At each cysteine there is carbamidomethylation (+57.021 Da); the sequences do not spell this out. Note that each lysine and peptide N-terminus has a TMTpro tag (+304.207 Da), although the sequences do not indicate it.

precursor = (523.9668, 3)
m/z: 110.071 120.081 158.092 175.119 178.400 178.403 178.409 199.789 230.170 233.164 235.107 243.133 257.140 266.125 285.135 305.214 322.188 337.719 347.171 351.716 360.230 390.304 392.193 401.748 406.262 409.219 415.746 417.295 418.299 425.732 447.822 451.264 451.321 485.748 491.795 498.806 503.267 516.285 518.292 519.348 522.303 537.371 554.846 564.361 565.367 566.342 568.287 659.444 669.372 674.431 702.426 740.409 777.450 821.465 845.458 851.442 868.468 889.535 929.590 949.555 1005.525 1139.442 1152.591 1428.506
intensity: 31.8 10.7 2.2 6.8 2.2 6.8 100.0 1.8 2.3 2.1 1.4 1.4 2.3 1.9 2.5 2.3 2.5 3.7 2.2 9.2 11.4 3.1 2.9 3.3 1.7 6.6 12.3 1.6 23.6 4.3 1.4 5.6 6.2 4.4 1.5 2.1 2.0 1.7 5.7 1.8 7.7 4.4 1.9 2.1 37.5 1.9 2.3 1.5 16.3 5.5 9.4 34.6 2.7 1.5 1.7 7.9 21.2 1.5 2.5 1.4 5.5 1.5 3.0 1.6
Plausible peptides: {"LFHQAFISFR": "firm"}
Mods: only the fixed ones
Elemental formula: C70[13C]7H113N17[15N]2O16
Calculated monoisotopic mass: 1568.8788 Da
Error: -0.2 ppm
Matched intensity: 63%
Bond coverage: 9 of 9
Protein match: ATP-dependent RNA helicase SUPV3L1, mitochondrial (SUPV3L1, Q8IYB8)
Order taken from the database: none
Ion assignments:
  110.071 imm H
  120.081 imm F
  158.092 y1-17
  175.119 y1
  235.107 internal SF
  257.140 internal FH-28
  266.125 internal HQ
  285.135 internal FH
  305.214 cleaved tag
  322.188 y2
  347.171 internal QAF
  351.716 b3^2
  390.304 a1
  392.193 y3-17
  409.219 y3
  415.746 b4^2
  418.299 b1
  425.732 y7-18^2
  451.264 b5^2
  503.267 y8^2
  516.285 b6-17^2
  518.292 p-17^3
  522.303 y4
  537.371 a2
  565.367 b2
  568.287 y9-17^2
  669.372 y5
  674.431 a3
  702.426 b3
  740.409 y6
  851.442 y7-17
  868.468 y7
  1005.525 y8
  1152.591 y9

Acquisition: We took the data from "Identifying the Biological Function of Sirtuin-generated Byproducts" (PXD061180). The sample was taken from Homo sapiens. Sample conditions: strain: HCT116; material: cell lysate; extract: soluble fraction after 48-58 °C heat gradient; multiplexed treatments: water control, O-acetyl-ADP-ribose, ADP-ribose, nicotinamide, NAD, AMP (1 mM each). Peptides were produced with trypsin as the protease. The instrument in this experiment was Orbitrap Fusion Lumos; ions were fragmented by HCD.